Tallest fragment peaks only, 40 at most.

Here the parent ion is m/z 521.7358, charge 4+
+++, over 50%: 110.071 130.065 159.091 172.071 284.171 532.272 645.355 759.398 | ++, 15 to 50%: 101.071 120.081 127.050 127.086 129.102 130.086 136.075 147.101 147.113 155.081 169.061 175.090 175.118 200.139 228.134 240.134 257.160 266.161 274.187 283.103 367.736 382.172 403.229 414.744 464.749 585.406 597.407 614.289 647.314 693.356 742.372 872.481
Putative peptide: EGNQNQWTQDHVFTDHK
Confidence in the match: 90%
Runners-up: none found
Theoretical neutral mass: 2082.9144 Da
Matched intensity: 34%
Bond coverage: 4 of 16
Measured neutral mass: 2082.914 Da
Residues the ladder does not order: E1-W7, T8-V12, F13-D15
Assignments: immonium W at 159.091, immonium H at 110.071, y2+ at 284.171, y1-H2O+ at 129.102, y1+ at 147.113, immonium F at 120.081, y10++ at 614.289, b3-H2O+ at 283.103, b2-H2O+ at 169.061, y1-NH3+ at 130.086, immonium Q at 101.071, y2-H2O+ at 266.161, y5+ at 647.314, y3-NH3+ at 382.172
Apparently also in the isolation window: GNINIEEVR/2 at m/z 522.28, with b2+ at 172.071, y1+ at 175.118, y2+ at 274.187, y3+ at 403.229, y4+ at 532.272, y5+ at 645.355, y6+ at 759.398, y7+ at 872.481

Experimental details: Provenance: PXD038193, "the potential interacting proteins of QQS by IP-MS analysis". Sample organism: Arabidopsis thaliana. Recorded for this sample: material: anthers; time: flower stage 12-15; genotype: QQS overexpression (35S:QQS-GFP); extract: anti-GFP immunoprecipitation. Protease for the digest: trypsin. Spectra were recorded on LTQ using HCD fragmentation.